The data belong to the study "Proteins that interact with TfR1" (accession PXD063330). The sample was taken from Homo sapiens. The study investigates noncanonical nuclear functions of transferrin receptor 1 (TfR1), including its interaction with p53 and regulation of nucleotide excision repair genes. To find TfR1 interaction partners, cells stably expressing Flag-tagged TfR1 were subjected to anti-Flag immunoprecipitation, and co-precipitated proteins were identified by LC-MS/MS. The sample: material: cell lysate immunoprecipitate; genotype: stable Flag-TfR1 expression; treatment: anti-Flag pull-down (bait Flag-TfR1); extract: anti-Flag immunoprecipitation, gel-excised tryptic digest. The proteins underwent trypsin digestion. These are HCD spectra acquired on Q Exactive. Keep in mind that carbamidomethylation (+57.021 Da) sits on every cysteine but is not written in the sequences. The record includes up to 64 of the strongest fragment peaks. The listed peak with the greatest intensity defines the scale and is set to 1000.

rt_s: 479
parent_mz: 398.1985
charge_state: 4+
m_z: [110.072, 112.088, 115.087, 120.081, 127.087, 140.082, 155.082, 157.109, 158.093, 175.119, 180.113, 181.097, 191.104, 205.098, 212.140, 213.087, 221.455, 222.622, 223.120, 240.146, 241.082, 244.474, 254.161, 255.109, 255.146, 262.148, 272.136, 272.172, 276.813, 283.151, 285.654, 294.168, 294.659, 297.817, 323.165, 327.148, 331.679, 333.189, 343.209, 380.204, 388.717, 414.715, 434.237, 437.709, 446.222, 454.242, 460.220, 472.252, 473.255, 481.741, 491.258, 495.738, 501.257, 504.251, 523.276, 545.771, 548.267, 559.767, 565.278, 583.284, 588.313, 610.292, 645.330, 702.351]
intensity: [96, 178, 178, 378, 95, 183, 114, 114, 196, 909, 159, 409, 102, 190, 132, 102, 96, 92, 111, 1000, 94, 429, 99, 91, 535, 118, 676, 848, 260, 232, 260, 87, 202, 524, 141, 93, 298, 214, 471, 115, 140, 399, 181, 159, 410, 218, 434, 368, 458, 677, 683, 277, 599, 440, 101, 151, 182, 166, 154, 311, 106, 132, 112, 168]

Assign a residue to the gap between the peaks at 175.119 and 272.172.
Spacing 97.053 -> proline (P), residue mass 97.053.

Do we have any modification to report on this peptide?
Negative.

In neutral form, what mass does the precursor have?
M = (m/z − 1.00728) × 4 = 1588.765 Da.

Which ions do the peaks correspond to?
{"imm(H)": 110.072, "imm(R-17)": 112.088, "y1-18": 157.109, "y1-17": 158.093, "y1": 175.119, "b5^3": 221.455, "y2-18": 254.161, "b2-17": 255.109, "y2-17": 255.146, "b2": 272.136, "y2": 272.172, "b4^2": 283.151, "b5-17^2": 323.165, "b5^2": 331.679, "y3": 343.209, "b6^2": 380.204, "y4-18": 454.242, "b7^2": 460.220, "y4": 472.252, "b8^2": 495.738, "b4-17": 548.267, "b9^2": 559.767, "y5-17": 583.284}

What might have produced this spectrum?
1) RDHRPPCAQEAPR	very high, 99%

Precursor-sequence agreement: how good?
Using the theoretical m/z of 398.1983, one obtains an error of +0.5 ppm.

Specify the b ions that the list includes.
b2, b4, b5, b6, b7, b8 and b9.

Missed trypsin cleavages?
1 (after R1).

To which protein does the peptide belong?
Sequestosome-1 (SQSTM1, Q13501), residues 107 to 119.